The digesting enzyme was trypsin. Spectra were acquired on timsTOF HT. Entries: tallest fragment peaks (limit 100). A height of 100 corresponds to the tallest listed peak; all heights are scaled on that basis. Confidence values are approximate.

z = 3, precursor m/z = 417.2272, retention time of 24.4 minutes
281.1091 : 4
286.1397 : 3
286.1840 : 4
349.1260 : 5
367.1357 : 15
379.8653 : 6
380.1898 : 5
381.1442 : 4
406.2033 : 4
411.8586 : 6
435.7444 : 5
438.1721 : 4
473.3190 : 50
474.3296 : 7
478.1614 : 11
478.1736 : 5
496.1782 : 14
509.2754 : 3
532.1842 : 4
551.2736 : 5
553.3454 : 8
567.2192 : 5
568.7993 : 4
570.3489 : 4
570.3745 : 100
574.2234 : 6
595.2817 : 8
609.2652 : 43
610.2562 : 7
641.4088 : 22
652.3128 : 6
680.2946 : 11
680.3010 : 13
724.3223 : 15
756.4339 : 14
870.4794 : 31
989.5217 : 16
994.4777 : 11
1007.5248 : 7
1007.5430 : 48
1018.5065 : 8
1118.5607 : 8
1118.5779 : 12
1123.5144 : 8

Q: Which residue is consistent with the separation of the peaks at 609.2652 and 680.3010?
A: Here the gap is 71.0358, a match for alanine (A) with its residue mass of 71.0371.

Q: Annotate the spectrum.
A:
y2-NH3: 286.1840
internal HND: 367.1357
b3: 380.1898
y8(2+): 435.7444
internal HNDA: 438.1721
y4: 473.3190
internal EHND: 496.1782
y5-NH3: 553.3454
y10(2+): 568.7993
y5: 570.3745
b5: 609.2652
y6: 641.4088
b6: 680.3010
y7: 756.4339
y8: 870.4794
y9-H2O: 989.5217
y9: 1007.5430
y10-H2O: 1118.5779

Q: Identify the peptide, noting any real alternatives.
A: IEHNDAPGLKR
ID confidence: 99%
Alternatives: none close

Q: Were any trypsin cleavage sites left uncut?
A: 1 in total, after K10.

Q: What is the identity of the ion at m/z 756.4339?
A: That peak, m/z 756.4339, is y7: the last 7 residues (DAPGLKR), charge 1+.

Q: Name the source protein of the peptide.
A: Uncharacterized protein (A0A6M4B9T0, Pseudomonas phage), residues 596 to 606.